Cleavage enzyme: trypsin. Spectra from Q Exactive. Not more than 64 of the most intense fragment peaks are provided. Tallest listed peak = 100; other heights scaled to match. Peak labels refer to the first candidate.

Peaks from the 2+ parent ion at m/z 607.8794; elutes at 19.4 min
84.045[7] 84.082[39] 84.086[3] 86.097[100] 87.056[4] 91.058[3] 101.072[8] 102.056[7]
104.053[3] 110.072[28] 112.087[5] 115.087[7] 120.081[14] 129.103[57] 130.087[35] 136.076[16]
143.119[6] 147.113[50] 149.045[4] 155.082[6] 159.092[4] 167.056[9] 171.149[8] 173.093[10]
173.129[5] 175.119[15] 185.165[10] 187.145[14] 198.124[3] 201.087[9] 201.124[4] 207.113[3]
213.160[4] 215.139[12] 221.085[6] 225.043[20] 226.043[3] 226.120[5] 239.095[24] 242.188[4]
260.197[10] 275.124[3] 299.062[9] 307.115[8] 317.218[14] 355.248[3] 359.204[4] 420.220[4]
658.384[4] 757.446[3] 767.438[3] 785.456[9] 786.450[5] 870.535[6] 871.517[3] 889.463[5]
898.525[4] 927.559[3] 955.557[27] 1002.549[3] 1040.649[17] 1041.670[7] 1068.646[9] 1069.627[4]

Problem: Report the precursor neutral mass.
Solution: Computed: 1213.744 Da. Method: (m/z − 1.00728) × 2.

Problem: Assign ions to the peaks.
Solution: 84.045 (Imm-E-18) | 84.082 (Imm-K-17) | 86.097 (Imm-L/I) | 102.056 (Imm-E) | 112.087 (Imm-R-17) | 129.103 (y1-18) | 130.087 (y1-17) | 147.113 (y1) | 171.149 (a2) | 242.188 (y2-18) | 260.197 (y2) | 317.218 (y3) | 355.248 (b3) | 767.438 (b7-18) | 785.456 (b7) | 898.525 (b8) | 927.559 (a9) | 955.557 (b9) | 1040.649 (a10) | 1068.646 (b10)

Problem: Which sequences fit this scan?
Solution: VVRELTSLGLK
Conf.: 99%
Other possibilities: -

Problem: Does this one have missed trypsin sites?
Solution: 1: after R3.

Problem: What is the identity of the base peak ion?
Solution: The peak at m/z 86.097 comes from Imm-L/I, that is, the immonium ion of leucine or isoleucine.

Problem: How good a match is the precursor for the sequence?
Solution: m/z (calc) = 607.8770; error = +4.0 ppm.

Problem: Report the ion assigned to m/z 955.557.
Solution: Ion: b9. m/z: 955.557. Corresponds to the first 9 residues (VVRELTSLG), charge 1+.